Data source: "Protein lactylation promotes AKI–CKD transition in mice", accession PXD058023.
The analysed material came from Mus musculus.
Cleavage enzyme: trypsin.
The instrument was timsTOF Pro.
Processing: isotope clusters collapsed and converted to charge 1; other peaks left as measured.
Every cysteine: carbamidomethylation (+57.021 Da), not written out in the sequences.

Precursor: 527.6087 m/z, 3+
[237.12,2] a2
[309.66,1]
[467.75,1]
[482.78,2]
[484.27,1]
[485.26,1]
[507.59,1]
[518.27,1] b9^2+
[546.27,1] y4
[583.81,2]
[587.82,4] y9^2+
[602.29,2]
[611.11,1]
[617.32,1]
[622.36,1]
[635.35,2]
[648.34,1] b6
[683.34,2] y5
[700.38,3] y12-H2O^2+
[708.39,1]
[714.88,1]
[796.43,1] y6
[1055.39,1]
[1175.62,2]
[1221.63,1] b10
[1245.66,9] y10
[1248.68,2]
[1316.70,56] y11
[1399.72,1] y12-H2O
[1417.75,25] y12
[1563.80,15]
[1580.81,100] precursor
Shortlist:
* YTAAQLHLHWGQR, 99%
Calculated monoisotopic mass: 1579.8008 Da
Precursor mass error: +2.2 ppm
Intensity explained: 85%
Residues whose order the peaks leave open: Q5-L6, G11-R13